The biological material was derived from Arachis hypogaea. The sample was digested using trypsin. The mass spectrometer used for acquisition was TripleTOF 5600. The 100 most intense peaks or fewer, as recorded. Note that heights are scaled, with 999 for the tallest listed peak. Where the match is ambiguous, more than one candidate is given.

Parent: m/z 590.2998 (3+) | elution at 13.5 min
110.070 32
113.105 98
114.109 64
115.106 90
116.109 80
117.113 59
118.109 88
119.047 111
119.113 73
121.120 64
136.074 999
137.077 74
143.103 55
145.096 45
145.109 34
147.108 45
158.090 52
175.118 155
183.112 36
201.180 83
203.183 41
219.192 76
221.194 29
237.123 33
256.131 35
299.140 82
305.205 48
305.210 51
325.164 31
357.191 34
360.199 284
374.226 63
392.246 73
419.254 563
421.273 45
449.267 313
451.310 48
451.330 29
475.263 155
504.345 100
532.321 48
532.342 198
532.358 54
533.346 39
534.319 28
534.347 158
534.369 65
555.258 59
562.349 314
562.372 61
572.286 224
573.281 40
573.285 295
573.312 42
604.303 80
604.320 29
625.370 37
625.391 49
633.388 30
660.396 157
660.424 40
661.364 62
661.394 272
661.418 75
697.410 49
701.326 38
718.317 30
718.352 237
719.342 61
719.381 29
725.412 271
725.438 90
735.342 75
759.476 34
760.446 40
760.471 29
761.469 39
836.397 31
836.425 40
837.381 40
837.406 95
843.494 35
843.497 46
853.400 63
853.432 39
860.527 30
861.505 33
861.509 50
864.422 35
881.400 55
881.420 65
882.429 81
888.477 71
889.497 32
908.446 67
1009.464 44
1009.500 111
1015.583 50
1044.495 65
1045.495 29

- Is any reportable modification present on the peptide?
  Yes, namely an iTRAQ 8-plex tag on the N-terminus.

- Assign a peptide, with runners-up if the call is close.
  [+304.2054]-SGIYYYNETQAR (0.99)

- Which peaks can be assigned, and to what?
  y1 175.12
y4 475.26
y5 604.30
y6 718.35
y7 881.42
y8 1044.50
b1 392.25
b2 449.27
b3 562.35
b4 725.41
b5 888.48
y1-NH3 158.09
y3-NH3 357.19
y6-NH3 701.33
a2 421.27
a3 534.35
Imm-Y 136.07
cleaved tag 305.21
reporter 113.11
reporter 114.11
reporter 115.11
reporter 116.11
reporter 117.11
reporter 118.11
reporter 119.11
reporter 121.12
Imm-Y 13C 137.08
y8 13C 1045.50

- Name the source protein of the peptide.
  peptide-methionine (S)-S-oxide reductase (Ahy_B03g068685, A0A445AAR3), residues 117 to 128.

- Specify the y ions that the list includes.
  y1, y4, y5, y6, y7 and y8.

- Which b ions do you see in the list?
  b1, b2, b3, b4 and b5.

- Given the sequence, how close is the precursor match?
  Since the calculated m/z is 590.2984, the error works out to +2.3 ppm.